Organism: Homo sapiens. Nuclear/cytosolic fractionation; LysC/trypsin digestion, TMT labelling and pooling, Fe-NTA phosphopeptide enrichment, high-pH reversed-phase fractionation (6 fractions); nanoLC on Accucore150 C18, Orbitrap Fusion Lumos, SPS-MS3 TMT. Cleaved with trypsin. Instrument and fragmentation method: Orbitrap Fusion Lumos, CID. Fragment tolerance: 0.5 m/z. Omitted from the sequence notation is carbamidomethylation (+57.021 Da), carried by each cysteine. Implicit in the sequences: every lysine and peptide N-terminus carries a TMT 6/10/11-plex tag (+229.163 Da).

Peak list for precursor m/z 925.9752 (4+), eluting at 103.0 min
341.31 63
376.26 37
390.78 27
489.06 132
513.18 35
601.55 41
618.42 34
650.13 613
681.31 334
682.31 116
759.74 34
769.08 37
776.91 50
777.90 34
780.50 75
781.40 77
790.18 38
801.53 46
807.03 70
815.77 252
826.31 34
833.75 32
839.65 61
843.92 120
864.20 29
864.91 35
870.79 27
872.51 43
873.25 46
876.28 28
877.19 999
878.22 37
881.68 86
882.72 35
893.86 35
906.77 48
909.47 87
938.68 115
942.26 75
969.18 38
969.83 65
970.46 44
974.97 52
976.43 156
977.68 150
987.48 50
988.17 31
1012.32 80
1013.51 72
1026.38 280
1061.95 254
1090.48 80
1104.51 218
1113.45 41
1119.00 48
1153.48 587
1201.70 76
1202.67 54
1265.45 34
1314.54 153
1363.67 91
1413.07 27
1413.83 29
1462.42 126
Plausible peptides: {"SISGPSVGVMEMRS[Phospho]PLLAGGS[Phospho]PPQPVVPAHK": "90%"}
Molecular formula: C151[13C]8H266N40[15N]2O50P2S2 | Calculated mass: 3699.8689 Da | Error: +0.8 ppm | Share of listed intensity explained: 52% | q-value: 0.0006 | Source protein: Nucleoporin NUP35 (NUP35, Q8NFH5) | Residues whose order the peaks leave open: S1-S14, P15-L17, A18-S21, P25-V26, P28-A29
Labelled peaks:
341.31 63 y4^2
376.26 37 y1
390.78 27 y5^2
489.06 132 y7^2 or a3
513.18 35 y2
601.55 41 ?
618.42 34 ?
650.13 613 y10^2
681.31 334 y4
682.31 116 y4+i
759.74 34 ?
769.08 37 ?
776.91 50 y14-H3PO4^2
777.90 34 ?
780.50 75 y5
781.40 77 ?
790.18 38 ?
801.53 46 ?
807.03 70 ?
815.77 252 b14-H3PO4^2
826.31 34 ?
833.75 32 ?
839.65 61 ?
843.92 120 ?
864.20 29 ?
864.91 35 ?
870.79 27 ?
872.51 43 ?
873.25 46 ?
876.28 28 ?
877.19 999 ?
878.22 37 ?
881.68 86 ?
882.72 35 ?
893.86 35 ?
906.77 48 ?
909.47 87 ?
938.68 115 y17-H3PO4^2 or y16^2
942.26 75 ?
969.18 38 ?
969.83 65 ?
970.46 44 ?
974.97 52 ?
976.43 156 y7
977.68 150 ?
987.48 50 y17^2
988.17 31 ?
1012.32 80 b18-H3PO4^2
1013.51 72 ?
1026.38 280 b17^2
1061.95 254 b18^2 or y18-H2O^2
1090.48 80 ?
1104.51 218 y8
1113.45 41 ?
1119.00 48 ?
1153.48 587 b21-H3PO4^2
1201.70 76 ?
1202.67 54 ?
1265.45 34 ?
1314.54 153 b24-H3PO4^2
1363.67 91 ?
1413.07 27 ?
1413.83 29 ?
1462.42 126 ?